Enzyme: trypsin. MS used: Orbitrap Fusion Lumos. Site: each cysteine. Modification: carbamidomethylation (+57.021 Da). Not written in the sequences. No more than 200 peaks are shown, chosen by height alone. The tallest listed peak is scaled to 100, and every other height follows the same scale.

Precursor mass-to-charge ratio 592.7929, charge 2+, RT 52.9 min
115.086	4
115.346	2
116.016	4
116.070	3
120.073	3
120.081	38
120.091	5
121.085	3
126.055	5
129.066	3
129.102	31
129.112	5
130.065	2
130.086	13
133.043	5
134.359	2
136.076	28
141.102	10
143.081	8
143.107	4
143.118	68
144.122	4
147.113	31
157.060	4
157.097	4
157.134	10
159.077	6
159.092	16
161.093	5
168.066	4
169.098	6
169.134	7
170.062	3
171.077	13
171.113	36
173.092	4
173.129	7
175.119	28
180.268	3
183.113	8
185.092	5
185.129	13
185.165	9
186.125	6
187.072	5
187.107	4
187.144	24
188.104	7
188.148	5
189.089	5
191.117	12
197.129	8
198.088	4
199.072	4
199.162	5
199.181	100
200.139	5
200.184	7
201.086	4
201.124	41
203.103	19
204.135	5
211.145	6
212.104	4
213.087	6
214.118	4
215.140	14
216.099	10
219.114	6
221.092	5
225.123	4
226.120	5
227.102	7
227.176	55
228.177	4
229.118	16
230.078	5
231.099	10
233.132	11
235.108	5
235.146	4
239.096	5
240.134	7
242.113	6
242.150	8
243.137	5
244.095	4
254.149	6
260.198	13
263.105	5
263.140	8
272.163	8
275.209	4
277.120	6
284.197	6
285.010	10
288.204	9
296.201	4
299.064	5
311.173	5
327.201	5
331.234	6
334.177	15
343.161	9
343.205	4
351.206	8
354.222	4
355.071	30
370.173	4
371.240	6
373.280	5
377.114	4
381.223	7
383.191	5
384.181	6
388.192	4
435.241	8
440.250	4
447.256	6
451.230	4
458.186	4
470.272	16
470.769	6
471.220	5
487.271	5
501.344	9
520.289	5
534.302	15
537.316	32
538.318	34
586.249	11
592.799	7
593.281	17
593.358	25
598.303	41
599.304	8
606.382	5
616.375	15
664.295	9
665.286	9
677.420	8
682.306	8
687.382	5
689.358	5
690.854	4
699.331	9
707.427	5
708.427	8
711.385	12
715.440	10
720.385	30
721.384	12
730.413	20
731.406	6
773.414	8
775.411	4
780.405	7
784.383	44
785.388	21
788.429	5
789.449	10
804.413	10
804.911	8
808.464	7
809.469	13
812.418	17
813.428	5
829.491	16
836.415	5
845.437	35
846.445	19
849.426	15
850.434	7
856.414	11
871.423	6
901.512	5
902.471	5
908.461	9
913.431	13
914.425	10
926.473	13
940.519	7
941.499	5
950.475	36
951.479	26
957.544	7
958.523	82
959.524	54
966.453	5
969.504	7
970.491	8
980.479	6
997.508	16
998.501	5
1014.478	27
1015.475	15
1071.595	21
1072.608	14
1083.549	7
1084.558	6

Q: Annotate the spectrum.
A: 136.076 [imm(Y)], 143.118 [a2], 144.122 [a2 isotope], 159.092 [imm(W)], 171.113 [b2], 175.119 [y1], 254.149 [b3-H2O], 272.163 [b3], 288.204 [y2], 371.240 [y3-CH4SO], 383.191 [b4-H2O], 384.181 [y5-NH3 2+], 435.241 [y3], 534.302 [y4-CH4SO], 598.303 [y4], 599.304 [y4 isotope], 720.385 [y5-CH4SO], 721.384 [y5-CH4SO isotope], 784.383 [y5], 785.388 [y5 isotope], 849.426 [y6-CH4SO], 850.434 [y6-CH4SO isotope], 913.431 [y6], 950.475 [y7-CH4SO], 951.479 [y7-CH4SO isotope], 1014.478 [y7], 1015.475 [y7 isotope]

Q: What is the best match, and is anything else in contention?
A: AVTEWYM(+15.99)LR - 0.99

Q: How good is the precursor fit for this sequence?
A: The error is +1.4 ppm, given a calculated m/z of 592.7921.